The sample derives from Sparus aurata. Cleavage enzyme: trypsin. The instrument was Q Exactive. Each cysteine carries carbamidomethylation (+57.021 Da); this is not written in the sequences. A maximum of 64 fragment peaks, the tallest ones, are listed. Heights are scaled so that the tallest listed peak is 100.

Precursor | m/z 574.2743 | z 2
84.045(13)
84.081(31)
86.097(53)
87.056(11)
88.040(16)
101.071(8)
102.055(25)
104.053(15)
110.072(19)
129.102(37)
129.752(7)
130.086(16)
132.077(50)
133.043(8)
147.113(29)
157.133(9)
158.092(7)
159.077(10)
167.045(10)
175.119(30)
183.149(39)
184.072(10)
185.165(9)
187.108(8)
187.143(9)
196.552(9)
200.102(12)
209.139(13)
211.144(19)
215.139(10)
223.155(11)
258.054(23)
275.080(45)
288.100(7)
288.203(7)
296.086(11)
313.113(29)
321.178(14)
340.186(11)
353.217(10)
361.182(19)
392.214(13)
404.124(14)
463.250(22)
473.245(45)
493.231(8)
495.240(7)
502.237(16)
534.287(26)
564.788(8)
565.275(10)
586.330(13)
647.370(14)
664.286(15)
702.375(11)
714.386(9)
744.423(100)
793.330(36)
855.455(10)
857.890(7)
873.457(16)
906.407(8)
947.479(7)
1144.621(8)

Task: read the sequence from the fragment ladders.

Precursor (2+) at m/z 574.2743: neutral mass 1146.534 Da.

Here is the y series, read from the C-terminus and starting from water plus a proton (19.018):
y1 147.113: +128.095 = K
y3 321.178: +174.065 = a mass that would fit S + S
y4 392.214: +71.036 = A
y5 463.250: +71.036 = A
y6 534.287: +71.037 = A
y7 647.370: +113.083 = L/I
y8 744.423: +97.053 = P
The last y ion falls 403.12 short of MH+, which corresponds to a gap of unknown composition

b series, read from the N-terminus, beginning at a proton (1.007):
b2 275.080: +274.073 = a gap, perhaps C(+57.02) + N
b3 404.124: +129.044 = E

Result: <gap 274.073>EPLAAA<gap 174.065>K, incomplete where a mass is shown. L stands for leucine or isoleucine, which have the same mass.

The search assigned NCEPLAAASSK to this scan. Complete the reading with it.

274.073 = NC[+57.0215] (calculated 274.074)
174.065 = SS (calculated 174.064)
Its calculated mass is 1146.534 Da, and the precursor gives 1146.534.

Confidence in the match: 99%
Fragment matches: y1 +K = 147.113; y3 +SS = 321.178; y4 +A = 392.214; y5 +A = 463.250; y6 +A = 534.287; y7 +L = 647.370; y8 +P = 744.423; b2 +NC = 275.080; b3 +E = 404.124; y1-H2O = 129.102; y1-NH3 = 130.086; y9-H2O = 855.455; b2-NH3 = 258.054; a1 = 87.056; internal EPL = 340.186; internal PLAA = 353.217; E-H2O immonium = 84.045; K-NH3 immonium = 84.081; L/I immonium = 86.097; E immonium = 102.055; C(cam) immonium = 133.043